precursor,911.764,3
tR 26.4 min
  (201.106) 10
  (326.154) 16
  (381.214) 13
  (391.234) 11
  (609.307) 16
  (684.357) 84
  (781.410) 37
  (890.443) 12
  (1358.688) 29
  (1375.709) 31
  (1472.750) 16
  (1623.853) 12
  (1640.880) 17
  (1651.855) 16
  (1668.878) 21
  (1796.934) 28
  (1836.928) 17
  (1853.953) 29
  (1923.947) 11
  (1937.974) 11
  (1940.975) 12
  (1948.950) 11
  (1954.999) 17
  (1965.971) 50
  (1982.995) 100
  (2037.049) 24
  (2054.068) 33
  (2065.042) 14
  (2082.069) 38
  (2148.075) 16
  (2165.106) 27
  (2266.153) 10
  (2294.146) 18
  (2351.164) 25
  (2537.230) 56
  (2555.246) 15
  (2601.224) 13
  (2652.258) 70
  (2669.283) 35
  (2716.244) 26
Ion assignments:
- b11, 1375.709
- b12 +P, 1472.750
- b14 +PV, 1668.878
- b15 +Q, 1796.934
- b16 +G, 1853.953
- b17 +E, 1982.995
- b18 +V, 2082.069
- b23, 2601.224
- b11-NH3, 1358.688
- b14-NH3, 1651.855
- b16-NH3, 1836.928
- b17-NH3, 1965.971
- b18-NH3, 2065.042
- b19-CH4SO, 2165.106
- b20-CH4SO, 2294.146
- b21-CH4SO, 2351.164
- b23-CH4SO, 2537.230
- a14, 1640.880
- a17, 1954.999
- a18, 2054.068
Interpretation: RPYGRRPQYSNPPVQGEVM(ox)EGADN (strong)
PTMs: oxidation on M19
Chemical formula: C115H177N37O39S
Matched intensity: 57%
Backbone bonds with an ion: 8 of 23
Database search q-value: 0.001
Measured neutral mass: 2732.270 Da

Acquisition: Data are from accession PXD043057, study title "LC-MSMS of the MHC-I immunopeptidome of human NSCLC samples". Organism(s): Homo sapiens. Experimental condition: material: lung tumor tissue; clinical group: non-small cell lung carcinoma; extract: MHC class I immunoprecipitation (W6/32), eluted peptides. The peptides were measured without protease digestion. The instrument was orbitrap.